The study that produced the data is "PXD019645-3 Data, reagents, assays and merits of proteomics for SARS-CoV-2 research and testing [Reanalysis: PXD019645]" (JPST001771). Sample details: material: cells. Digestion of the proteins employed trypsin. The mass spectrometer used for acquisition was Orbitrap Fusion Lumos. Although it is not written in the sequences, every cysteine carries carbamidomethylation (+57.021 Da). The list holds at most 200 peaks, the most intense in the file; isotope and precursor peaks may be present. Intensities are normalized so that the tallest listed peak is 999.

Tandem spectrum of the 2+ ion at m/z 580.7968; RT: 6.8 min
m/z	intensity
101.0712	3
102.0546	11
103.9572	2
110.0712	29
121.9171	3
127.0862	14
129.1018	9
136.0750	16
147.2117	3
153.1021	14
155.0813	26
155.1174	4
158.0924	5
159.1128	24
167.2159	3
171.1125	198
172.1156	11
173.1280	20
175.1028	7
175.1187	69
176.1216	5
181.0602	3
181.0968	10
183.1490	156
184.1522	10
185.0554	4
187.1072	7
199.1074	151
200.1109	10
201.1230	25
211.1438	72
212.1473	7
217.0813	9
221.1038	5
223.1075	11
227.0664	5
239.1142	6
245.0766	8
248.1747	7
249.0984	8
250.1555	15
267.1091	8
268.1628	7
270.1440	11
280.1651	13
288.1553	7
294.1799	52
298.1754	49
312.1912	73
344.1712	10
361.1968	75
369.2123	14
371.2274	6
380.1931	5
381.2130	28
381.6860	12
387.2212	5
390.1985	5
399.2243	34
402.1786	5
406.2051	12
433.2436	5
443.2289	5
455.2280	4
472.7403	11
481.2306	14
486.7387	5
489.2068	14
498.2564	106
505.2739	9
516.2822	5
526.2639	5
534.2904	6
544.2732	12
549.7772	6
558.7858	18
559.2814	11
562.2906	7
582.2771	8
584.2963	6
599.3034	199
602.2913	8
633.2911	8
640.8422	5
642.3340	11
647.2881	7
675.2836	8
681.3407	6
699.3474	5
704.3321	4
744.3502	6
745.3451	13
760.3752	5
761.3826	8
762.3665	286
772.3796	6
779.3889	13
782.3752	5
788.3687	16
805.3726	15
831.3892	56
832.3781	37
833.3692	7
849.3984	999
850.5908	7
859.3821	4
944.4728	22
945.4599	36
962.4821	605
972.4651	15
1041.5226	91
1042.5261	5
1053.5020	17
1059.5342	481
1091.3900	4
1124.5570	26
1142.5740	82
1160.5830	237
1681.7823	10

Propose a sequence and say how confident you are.
1. TPLSYTHWR (confidence 99%)

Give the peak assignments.
110.0712,immonium H
136.0750,immonium Y
158.0924,y1-NH3
171.1125,a2
172.1156,a2 iso1
173.1280,int LS-CO
175.1187,y1
176.1216,y1 iso1
181.0968,b2-H2O
183.1490,int PL-CO
184.1522,int PL-CO iso1
199.1074,b2
200.1109,b2 iso1
201.1230,int LS
211.1438,int PL
212.1473,int PL iso1
221.1038,int TH-H2O
239.1142,int TH
280.1651,int PLS-H2O
294.1799,b3-H2O
298.1754,int PLS
312.1912,b3
344.1712,y2-NH3
361.1968,y2
371.2274,a4
381.2130,b4-H2O
381.6860,y5²⁺
399.2243,b4
402.1786,int YTH
472.7403,y7-H2O²⁺
481.2306,y3-NH3
489.2068,int SYTH
498.2564,y3
534.2904,a5
544.2732,b5-H2O
562.2906,b5
599.3034,y4
699.3474,int PLSYTH
744.3502,y5-H2O
745.3451,y5-NH3
762.3665,y5
782.3752,b7-H2O
831.3892,y6-H2O
832.3781,y6-NH3
849.3984,y6
944.4728,y7-H2O
945.4599,y7-NH3
962.4821,y7
1041.5226,y8-H2O
1042.5261,y8-H2O iso1
1059.5342,y8
1160.5830,prec

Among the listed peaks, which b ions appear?
b2, b3, b4 and b5.

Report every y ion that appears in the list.
y1, y2, y3, y4, y5, y6, y7 and y8.